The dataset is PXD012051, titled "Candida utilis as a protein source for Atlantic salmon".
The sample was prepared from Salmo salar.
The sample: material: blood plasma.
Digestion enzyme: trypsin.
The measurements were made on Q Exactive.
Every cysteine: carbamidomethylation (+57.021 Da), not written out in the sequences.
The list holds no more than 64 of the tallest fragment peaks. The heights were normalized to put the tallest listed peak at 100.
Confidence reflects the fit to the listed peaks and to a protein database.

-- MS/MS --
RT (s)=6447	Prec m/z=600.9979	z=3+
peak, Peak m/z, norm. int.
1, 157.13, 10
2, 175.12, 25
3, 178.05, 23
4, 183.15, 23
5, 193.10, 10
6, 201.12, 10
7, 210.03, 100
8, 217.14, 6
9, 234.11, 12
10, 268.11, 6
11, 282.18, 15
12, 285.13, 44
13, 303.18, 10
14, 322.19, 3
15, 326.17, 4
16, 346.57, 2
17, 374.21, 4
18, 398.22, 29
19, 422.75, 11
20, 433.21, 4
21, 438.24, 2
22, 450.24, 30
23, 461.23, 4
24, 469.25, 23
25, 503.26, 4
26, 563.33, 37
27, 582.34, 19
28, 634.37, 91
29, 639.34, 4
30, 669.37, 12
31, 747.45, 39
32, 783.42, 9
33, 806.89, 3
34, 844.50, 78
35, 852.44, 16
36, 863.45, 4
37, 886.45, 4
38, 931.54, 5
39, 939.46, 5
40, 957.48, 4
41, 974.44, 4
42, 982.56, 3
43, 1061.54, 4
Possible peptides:
1) FHLALSGGSSPLALFQR [99%]
PTMs: none | Elemental formula: C83H129N23O22 | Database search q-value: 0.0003 | Precursor neutral mass: 1799.972 Da
Explained peaks:
175.12: y1
201.12: internal LS
282.18: internal PLA
285.13: b2
303.18: y2
398.22: b3
422.75: y7++
450.24: y3
469.25: b4
563.33: y4
582.34: b5
634.37: y5
669.37: b6
747.45: y6
783.42: b8
844.50: y7
852.44: b9-H2O
931.54: y8
939.46: b10-H2O
957.48: b10